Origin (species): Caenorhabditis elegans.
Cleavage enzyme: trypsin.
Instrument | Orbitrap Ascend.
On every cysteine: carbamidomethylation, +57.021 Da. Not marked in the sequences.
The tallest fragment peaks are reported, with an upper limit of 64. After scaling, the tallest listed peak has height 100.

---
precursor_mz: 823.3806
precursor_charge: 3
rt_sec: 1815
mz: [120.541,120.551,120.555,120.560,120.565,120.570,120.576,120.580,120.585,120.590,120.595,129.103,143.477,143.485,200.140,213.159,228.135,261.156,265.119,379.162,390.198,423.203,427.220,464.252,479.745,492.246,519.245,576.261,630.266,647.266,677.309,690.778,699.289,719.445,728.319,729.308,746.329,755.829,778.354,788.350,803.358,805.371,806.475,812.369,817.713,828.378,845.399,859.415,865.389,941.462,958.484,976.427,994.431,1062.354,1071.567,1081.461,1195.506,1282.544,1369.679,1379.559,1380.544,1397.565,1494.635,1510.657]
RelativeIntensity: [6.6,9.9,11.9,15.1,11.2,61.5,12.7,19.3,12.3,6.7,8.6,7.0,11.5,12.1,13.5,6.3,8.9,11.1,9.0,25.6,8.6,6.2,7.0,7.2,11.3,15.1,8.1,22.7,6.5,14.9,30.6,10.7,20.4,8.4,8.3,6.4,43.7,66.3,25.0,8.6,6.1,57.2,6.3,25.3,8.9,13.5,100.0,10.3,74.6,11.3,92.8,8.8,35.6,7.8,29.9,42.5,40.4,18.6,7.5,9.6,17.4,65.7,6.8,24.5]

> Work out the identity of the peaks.
129.103 y1-H2O | 213.159 int(VI) | 261.156 y2 | 390.198 y3 | 423.203 b8(2+) | 479.745 b9(2+) | 519.245 y4 | 576.261 y5 | 647.266 b6 | 677.309 y6 | 690.778 y13-NH3(2+) | 699.289 y13(2+) | 728.319 b7-H2O | 729.308 b7-NH3 | 746.329 b7 | 755.829 y14(2+) | 778.354 y7 | 803.358 y15-H2O(2+) | 812.369 y15(2+) | 828.378 b8-NH3 | 845.399 b8 | 865.389 y8 | 941.462 b9-NH3 | 958.484 b9 | 976.427 y9-H2O | 994.431 y9 | 1071.567 b10 | 1081.461 y10 | 1195.506 y11 | 1282.544 y12 | 1379.559 y13-H2O | 1380.544 y13-NH3 | 1397.565 y13 | 1510.657 y14

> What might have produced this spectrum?
- SKDSNDVVILN[Deamidated]SNSESTTGEENK [probable, 95%]

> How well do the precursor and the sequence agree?
Error in ppm: +0.1 (calculated m/z 823.3805).